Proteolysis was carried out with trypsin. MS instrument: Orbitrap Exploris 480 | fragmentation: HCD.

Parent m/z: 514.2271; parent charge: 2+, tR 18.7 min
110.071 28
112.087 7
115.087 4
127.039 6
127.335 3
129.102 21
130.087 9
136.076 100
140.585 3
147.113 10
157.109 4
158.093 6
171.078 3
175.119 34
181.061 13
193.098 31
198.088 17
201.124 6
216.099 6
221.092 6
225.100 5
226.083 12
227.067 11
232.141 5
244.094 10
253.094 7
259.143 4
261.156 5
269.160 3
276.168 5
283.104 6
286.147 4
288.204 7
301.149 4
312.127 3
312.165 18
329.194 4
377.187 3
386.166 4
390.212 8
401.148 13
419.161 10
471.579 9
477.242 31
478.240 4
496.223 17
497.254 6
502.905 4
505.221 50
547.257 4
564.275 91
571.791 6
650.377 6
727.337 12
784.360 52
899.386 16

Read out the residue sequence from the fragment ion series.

The precursor's neutral mass is 1026.440 Da, given m/z 514.2271 and charge 2+.

Reading the y ions from the C-terminus, with water plus a proton (19.018) as the start:
y1 175.119: +156.101 = R
y2 276.168: +101.049 = T
y3 390.212: +114.044 = N
y4 477.242: +87.030 = S
y5 564.275: +87.033 = S
y6 727.337: +163.062 = Y
y7 784.360: +57.023 = G
y8 899.386: +115.026 = D
MH+ exceeds the last y ion by 128.06, corresponding to Q

This spectrum was matched to QDGYSSNTR, which has a computed mass of 1026.437 Da.

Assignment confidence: high, 99%
Labelled peaks: 112.087: immonium R-NH3, 136.076: immonium Y, 157.109: y1-H2O, 158.093: y1-NH3, 175.119: y1, 193.098: int. GY-CO, 216.099: a2, 221.092: int. GY, 226.083: b2-H2O, 227.067: b2-NH3, 244.094: b2, 259.143: y2-NH3, 276.168: y2, 283.104: b3-H2O, 390.212: y3, 477.242: y4, 505.221: precursor-H2O^2, 564.275: y5, 727.337: y6, 784.360: y7, 899.386: y8